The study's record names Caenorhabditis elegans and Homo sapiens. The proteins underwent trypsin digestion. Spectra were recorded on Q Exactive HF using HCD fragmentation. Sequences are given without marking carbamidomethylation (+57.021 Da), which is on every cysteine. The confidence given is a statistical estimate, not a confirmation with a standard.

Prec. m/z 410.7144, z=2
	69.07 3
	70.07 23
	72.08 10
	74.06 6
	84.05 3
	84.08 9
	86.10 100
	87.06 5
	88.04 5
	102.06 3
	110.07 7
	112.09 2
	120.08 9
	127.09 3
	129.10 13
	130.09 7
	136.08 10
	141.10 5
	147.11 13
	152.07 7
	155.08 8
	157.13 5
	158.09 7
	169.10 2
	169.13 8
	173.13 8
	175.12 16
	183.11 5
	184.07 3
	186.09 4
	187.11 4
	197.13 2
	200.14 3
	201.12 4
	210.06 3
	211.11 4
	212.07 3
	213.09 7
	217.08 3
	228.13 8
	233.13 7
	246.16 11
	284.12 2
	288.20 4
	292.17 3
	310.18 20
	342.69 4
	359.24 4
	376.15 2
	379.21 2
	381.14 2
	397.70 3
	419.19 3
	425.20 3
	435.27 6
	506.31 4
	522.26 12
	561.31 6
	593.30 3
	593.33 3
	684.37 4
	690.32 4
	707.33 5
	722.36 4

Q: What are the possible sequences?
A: {"INAPDYK": "99%"}

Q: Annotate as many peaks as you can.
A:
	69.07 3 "none"
	70.07 23 "immonium P"
	72.08 10 "none"
	74.06 6 "none"
	84.05 3 "none"
	84.08 9 "immonium K-NH3"
	86.10 100 "immonium L/I"
	87.06 5 "immonium N"
	88.04 5 "immonium D"
	102.06 3 "none"
	110.07 7 "none"
	112.09 2 "none"
	120.08 9 "none"
	127.09 3 "none"
	129.10 13 "y1-H2O"
	130.09 7 "y1-NH3"
	136.08 10 "immonium Y"
	141.10 5 "int AP-CO"
	147.11 13 "y1"
	152.07 7 "none"
	155.08 8 "none"
	157.13 5 "none"
	158.09 7 "int NA-CO"
	169.10 2 "int AP"
	169.13 8 "none"
	173.13 8 "none"
	175.12 16 "none"
	183.11 5 "none"
	184.07 3 "none"
	186.09 4 "int NA"
	187.11 4 "none"
	197.13 2 "none"
	200.14 3 "a2"
	201.12 4 "none"
	210.06 3 "none"
	211.11 4 "b2-NH3"
	212.07 3 "none"
	213.09 7 "int PD"
	217.08 3 "none"
	228.13 8 "b2"
	233.13 7 "none"
	246.16 11 "none"
	284.12 2 "int APD"
	288.20 4 "none"
	292.17 3 "y2-H2O"
	310.18 20 "y2"
	342.69 4 "none"
	359.24 4 "none"
	376.15 2 "int PDY"
	379.21 2 "none"
	381.14 2 "none"
	397.70 3 "none"
	419.19 3 "none"
	425.20 3 "y3"
	435.27 6 "none"
	506.31 4 "none"
	522.26 12 "y4"
	561.31 6 "none"
	593.30 3 "none"
	593.33 3 "none"
	684.37 4 "none"
	690.32 4 "y6-NH3"
	707.33 5 "y6"
	722.36 4 "none"

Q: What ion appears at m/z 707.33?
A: m/z: 707.33 | Ion: y6 | Description: the last 6 residues (NAPDYK), charge 1+

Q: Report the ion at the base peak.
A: m/z 86.10 is immonium L/I: the immonium ion of leucine or isoleucine.

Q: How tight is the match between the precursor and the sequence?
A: Theory gives m/z 410.7136; the error is then +1.9 ppm.

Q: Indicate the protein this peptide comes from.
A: Mitochondrial import receptor subunit TOM20 homolog (tomm-20, Q19766, Caenorhabditis elegans), residues 36 to 42.